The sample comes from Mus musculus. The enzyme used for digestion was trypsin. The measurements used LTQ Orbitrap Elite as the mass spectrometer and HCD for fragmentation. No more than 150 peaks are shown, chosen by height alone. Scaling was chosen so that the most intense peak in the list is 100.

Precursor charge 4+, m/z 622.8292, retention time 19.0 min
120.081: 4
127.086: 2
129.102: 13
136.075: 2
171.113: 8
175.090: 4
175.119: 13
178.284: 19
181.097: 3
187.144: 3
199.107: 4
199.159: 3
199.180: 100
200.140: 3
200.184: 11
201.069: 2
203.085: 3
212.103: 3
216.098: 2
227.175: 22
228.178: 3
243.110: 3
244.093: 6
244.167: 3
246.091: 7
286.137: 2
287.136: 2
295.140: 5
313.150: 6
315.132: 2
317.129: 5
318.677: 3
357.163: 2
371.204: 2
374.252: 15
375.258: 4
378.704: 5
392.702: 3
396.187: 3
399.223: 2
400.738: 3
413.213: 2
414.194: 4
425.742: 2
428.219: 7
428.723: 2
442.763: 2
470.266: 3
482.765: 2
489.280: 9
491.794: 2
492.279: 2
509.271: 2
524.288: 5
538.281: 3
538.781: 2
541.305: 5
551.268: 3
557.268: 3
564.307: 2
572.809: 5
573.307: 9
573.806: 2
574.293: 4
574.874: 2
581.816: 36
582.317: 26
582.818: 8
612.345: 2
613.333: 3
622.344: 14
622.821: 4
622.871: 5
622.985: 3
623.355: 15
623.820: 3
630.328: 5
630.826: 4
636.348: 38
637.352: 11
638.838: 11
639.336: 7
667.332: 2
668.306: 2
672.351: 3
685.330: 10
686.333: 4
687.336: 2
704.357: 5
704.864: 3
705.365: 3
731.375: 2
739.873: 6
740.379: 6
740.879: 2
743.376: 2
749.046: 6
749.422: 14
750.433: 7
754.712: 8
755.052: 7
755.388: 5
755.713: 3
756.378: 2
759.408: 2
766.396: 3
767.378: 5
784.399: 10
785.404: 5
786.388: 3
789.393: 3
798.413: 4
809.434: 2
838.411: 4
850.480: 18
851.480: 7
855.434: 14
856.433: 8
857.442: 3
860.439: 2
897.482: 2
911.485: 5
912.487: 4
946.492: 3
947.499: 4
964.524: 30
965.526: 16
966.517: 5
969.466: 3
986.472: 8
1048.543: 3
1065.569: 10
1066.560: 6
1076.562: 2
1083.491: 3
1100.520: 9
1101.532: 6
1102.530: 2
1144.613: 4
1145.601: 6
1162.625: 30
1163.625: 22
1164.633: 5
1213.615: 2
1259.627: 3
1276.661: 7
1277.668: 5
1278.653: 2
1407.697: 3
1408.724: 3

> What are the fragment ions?
175.119 [y1], 374.252 [y3], 489.280 [y4], 636.348 [y5], 318.677 [y5++], 749.422 [y6], 850.480 [y7], 425.742 [y7++], 964.524 [y8], 482.765 [y8++], 1065.569 [y9], 1162.625 [y10], 581.816 [y10++], 1276.661 [y11], 638.838 [y11++], 1407.697 [y12], 704.357 [y12++], 739.873 [y13++], 754.712 [y21+++], 227.175 [b2], 399.223 [b4], 470.266 [b5], 541.305 [b6], 911.485 [b9], 947.499 [y8-NH3], 1048.543 [y9-NH3], 524.288 [y9-H2O++], 1144.613 [y10-H2O], 1145.601 [y10-NH3], 572.809 [y10-H2O++], 573.307 [y10-NH3++], 1259.627 [y11-NH3], 630.328 [y11-NH3++], 199.180 [a2], 171.113 [int IG], 175.090 [int AM-CO], 181.097 [int PT-H2O], 199.107 [int PT], 200.140 [int AK], 203.085 [int AM], 212.103 [int NP], 216.098 [int TN], 243.110 [int NQ], 244.093 [int GDA], 246.091 [int MN], 295.140 [int NPT-H2O], 313.150 [int NPT], 315.132 [int GDAA], 317.129 [int AMN], 371.204 [int KNQ], 413.213 [int NQVA], 120.081 [Imm-F], 200.184 [a2 13C], 228.178 [b2 13C], 375.258 [y3 13C], 573.806 [y10-NH3++ 13C], 582.317 [y10++ 13C], 582.818 [y10++ 13C2], 630.826 [y11-NH3++ 13C], 637.352 [y5 13C], 639.336 [y11++ 13C], 704.864 [y12++ 13C], 705.365 [y12++ 13C2], 740.379 [y13++ 13C], 740.879 [y13++ 13C2], 755.052 [y21+++ 13C], 755.388 [y21+++ 13C2], 851.480 [y7 13C], 912.487 [b9 13C], 965.526 [y8 13C], 1163.625 [y10 13C], 1164.633 [y10 13C2], 1277.668 [y11 13C]

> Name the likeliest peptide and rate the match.
* LIGDAAKNQVAMNPTNTIFDAKR [99%]

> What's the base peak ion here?
The peak at m/z 199.180 is assigned to a2, which represents the first 2 residues (LI), charge 1+, minus CO.

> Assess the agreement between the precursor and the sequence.
Calc. m/z 622.8299, error -1.1 ppm.